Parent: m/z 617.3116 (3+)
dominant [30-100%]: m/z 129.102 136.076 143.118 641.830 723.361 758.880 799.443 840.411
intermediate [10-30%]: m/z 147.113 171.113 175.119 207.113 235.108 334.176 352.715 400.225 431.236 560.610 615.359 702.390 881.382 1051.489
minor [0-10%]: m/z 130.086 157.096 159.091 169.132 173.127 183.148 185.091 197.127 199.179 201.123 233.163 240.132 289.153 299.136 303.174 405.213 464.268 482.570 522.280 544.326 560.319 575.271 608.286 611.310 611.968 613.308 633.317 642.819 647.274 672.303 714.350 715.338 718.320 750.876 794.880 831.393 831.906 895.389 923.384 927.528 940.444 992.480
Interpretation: GIYAYGFEKPSAIQQR, carrying a sodium ion in place of a proton (+21.982 Da) at an undetermined site
Probability: 90%
Precursor neutral mass: 1848.913 Da
Labelled peaks: 136.076 = imm Y; 143.118 = a2; 157.096 = int. PS-CO; 171.113 = b2; 175.119 = y1; 185.091 = int. PS; 207.113 = int. YA-CO; 235.108 = int. YA; 303.174 = y2; 334.176 = b3; 400.225 = y7++; 405.213 = b4; 431.236 = y3; 464.268 = y8++; 544.326 = y4; 560.610 = y14+++; 611.310 = parent-H2O+++; 615.359 = y5; 633.317 = y11-NH3++; 641.830 = y11++; 702.390 = y6; 714.350 = y12-H2O++; 723.361 = y12++; 758.880 = y13++; 799.443 = y7; 840.411 = y14++; 923.384 = b8; 1051.489 = b9

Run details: Species in the dataset: Homo sapiens and Mus musculus. Digestion: trypsin. Spectra were acquired on Q Exactive.